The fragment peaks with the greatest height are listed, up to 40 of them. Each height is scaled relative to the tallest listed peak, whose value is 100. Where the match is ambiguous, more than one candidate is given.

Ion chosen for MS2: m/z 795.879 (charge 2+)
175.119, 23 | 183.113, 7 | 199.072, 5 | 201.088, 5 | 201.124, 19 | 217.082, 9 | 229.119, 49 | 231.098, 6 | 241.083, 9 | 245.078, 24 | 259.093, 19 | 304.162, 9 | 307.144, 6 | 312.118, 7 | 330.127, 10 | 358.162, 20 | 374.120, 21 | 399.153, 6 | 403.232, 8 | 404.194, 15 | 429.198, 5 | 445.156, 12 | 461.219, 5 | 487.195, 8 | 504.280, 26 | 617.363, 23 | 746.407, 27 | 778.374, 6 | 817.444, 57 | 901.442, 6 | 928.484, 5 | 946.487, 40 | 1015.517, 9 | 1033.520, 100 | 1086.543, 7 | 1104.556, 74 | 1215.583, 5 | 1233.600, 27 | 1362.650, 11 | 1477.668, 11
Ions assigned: y1 at 175.119 | int SE-18 at 199.072 | int EA at 201.088 | a2 at 201.124 | int SE at 217.082 | b2 at 229.119 | int EE-28 at 231.098 | int EE-18 at 241.083 | int DE at 245.078 | int EE at 259.093 | y2 at 304.162 | b3 at 358.162 | int DEE at 374.120 | y3 at 403.232 | int DEEA at 445.156 | y4 at 504.280 | y5 at 617.363 | y6 at 746.407 | y7 at 817.444 | y8-18 at 928.484 | y8 at 946.487 | y9-18 at 1015.517 | y9 at 1033.520 | y10-18 at 1086.543 | y10 at 1104.556 | y11-18 at 1215.583 | y11 at 1233.600 | y12 at 1362.650 | y13 at 1477.668
Peptide call: LDEEASEAEITVER 99%
Molecular formula: C65H107N17O29
Calculated mass: 1589.7421 Da
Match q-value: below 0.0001
Observed mass: 1589.743 Da
Residues the ladder does not order: none

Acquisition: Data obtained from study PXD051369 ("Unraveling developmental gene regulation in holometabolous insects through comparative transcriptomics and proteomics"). Taxon: Bombyx mori. Conditions of this sample: material: whole animal; time: pupa, day 3 post-pupation; stage: pupa. Peptides were generated by digestion with trypsin. The measurements used Orbitrap Exploris 480 as the mass spectrometer and HCD for fragmentation.